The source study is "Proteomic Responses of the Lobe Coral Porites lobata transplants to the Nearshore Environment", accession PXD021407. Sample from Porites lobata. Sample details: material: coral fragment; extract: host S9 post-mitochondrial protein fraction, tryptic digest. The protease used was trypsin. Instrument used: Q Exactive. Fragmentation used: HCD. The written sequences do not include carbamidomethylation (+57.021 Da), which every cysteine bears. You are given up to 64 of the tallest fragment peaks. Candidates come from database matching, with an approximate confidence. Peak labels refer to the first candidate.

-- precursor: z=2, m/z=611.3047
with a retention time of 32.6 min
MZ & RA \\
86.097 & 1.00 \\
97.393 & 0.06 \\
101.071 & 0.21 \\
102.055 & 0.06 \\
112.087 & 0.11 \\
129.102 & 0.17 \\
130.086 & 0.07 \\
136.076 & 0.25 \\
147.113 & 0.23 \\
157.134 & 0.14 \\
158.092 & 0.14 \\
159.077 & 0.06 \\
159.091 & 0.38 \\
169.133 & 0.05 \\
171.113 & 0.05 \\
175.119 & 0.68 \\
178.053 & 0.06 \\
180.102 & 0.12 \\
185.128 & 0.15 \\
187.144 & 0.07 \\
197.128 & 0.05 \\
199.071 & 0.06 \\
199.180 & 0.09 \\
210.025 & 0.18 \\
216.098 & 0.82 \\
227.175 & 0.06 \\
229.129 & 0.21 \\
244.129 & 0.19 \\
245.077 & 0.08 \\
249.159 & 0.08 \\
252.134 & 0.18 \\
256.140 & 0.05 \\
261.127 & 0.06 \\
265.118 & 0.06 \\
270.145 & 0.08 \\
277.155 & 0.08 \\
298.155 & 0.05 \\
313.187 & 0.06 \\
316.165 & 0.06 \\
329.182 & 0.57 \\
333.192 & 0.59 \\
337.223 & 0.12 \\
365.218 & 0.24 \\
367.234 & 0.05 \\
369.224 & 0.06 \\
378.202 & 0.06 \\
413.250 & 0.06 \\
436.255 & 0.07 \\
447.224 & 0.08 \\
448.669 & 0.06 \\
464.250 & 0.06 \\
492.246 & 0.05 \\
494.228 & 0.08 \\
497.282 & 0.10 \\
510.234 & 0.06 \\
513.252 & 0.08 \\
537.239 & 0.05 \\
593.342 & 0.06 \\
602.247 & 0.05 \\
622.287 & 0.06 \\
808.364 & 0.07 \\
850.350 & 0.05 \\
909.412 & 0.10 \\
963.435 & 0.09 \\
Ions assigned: 86.097 [imm(L/I)], 159.091 [imm(W)], 147.113 [y1], 101.071 [imm(Q)], 129.102 [y1-H2O], 185.128 [b2], 157.134 [a2], 909.412 [y7], 494.228 [y4], 808.364 [y6], 130.086 [y1-NH3], 313.187 [b3], 510.234 [y8-H2O++], 102.055 [imm(E)], 622.287 [y5]
Peptide call: IAQTWQAM[+15.9949]EK, probability 90%
Mods: oxidation on M8
Share of listed intensity explained: 30%
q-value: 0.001
Taxon: Porites lobata
Measured neutral mass: 1220.595 Da
Order taken from the database: I1-A2, A7-E9